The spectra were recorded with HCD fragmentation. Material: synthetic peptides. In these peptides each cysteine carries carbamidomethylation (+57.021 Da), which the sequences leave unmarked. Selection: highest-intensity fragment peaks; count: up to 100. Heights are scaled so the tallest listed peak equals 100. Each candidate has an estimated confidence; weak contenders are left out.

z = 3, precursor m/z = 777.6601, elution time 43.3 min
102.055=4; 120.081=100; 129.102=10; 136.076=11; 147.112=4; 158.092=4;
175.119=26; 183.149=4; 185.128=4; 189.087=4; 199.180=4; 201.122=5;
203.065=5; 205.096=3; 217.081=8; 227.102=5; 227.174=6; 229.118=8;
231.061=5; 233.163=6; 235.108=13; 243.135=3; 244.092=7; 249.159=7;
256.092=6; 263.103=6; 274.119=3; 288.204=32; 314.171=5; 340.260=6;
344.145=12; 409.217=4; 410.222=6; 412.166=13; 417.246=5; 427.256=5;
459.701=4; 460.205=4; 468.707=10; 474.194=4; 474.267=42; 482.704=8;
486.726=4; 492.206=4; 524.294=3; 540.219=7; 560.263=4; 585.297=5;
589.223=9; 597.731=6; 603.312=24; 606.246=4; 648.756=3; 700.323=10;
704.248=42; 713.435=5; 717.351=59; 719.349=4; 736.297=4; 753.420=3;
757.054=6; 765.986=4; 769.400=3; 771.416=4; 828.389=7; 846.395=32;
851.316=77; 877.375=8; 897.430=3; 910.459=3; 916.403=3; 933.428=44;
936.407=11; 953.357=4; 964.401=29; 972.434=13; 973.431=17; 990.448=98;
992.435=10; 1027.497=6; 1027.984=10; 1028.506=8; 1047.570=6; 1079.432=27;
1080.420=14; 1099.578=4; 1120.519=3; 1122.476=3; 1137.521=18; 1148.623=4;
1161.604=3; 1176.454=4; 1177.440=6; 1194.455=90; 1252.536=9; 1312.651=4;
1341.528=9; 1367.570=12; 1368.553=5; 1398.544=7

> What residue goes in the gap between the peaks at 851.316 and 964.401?
Observed 113.085, residue mass 113.084, matched to leucine or isoleucine (L/I).

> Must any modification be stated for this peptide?
No modifications to list.

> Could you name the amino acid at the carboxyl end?
It is arginine (R).

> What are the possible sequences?
DSDRDDFLDDFGSENEGELR 0.99

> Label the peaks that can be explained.
120.081 is imm(F), 990.448 is y9, 1194.455 is b10, 851.316 is b7, 717.351 is y6, 933.428 is y8, 474.267 is y4, 704.248 is b6, 288.204 is y2, 846.395 is y7, 964.401 is b8, 1079.432 is b9, 175.119 is y1, 603.312 is y5, 1137.521 is y10, 973.431 is y9-17, 235.108 is int DF-28, 972.434 is y9-18, 344.145 is int LDD, 1367.570 is y12, 936.407 is a8, 700.323 is y6-17, 1341.528 is b11, 1252.536 is y11, 589.223 is b5, 482.704 is b8(2+), 229.118 is int LD, 217.081 is int SE, 540.219 is b9(2+), 828.389 is y7-18, 1398.544 is b12, 244.092 is int EN, 263.103 is int DF, 597.731 is b10(2+), 417.246 is y3, 585.297 is y5-18, 201.122 is int LD-28, 203.065 is b2, 231.061 is int DD, 102.055 is imm(E), 1176.454 is b10-18, 189.087 is int SE-28, 474.194 is b4, 158.092 is y1-17, 486.726 is y9-18(2+), 916.403 is y8-17, 205.096 is int FG, 243.135 is int EL

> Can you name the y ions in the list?
y1, y2, y3, y4, y5, y6, y7, y8, y9, y10, y11 and y12.

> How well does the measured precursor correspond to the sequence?
The error is +0.6 ppm relative to the theoretical m/z of 777.6596.

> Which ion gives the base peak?
m/z 120.081 represents imm(F), namely the immonium ion of phenylalanine.